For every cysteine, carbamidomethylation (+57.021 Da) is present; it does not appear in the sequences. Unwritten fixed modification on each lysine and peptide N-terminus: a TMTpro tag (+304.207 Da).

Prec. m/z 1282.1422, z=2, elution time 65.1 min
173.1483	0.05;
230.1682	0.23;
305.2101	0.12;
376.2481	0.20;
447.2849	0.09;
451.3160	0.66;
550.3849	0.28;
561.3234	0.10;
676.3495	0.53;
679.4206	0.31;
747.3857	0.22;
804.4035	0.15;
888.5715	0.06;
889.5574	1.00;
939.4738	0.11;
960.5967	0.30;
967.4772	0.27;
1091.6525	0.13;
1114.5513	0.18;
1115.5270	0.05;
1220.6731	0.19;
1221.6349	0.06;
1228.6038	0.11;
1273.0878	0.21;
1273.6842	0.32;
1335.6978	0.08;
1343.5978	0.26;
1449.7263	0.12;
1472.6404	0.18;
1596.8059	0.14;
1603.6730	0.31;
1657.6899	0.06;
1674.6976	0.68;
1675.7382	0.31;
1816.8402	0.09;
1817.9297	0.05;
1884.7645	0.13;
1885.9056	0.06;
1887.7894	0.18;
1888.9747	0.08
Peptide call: AANDAGYFNDEMAPIEVK
How sure: 99%
Explained intensity: 77%
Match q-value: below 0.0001
Protein's organism: Homo sapiens
Peak annotations: 889.5574 y5+, 1674.6976 b13+, 451.3160 y1+, 676.3495 b4+, 679.4206 y3+, 1603.6730 b12+, 960.5967 y6+, 550.3849 y2+, 967.4772 b7+, 1343.5978 b10+, 747.3857 b5+, 376.2481 b1+, 1220.6731 y8+, 1472.6404 b11+, 1114.5513 b8+, 804.4035 b6+, 1596.8059 y11+, 1091.6525 y7+, 305.2101 cleaved tag, 1449.7263 y10+, 939.4738 a7+, 561.3234 b3+, 447.2849 b2+, 1335.6978 y9+, 1657.6899 b13-NH3+

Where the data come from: Organisms in this study: Homo sapiens and Bos taurus. Recorded for this sample: strain: Expi293; material: cell line tryptic peptides; treatment: Tris quench. The protein sample was treated with trypsin for digestion. The fragmentation method was HCD, and the measurements were made on Orbitrap Ascend.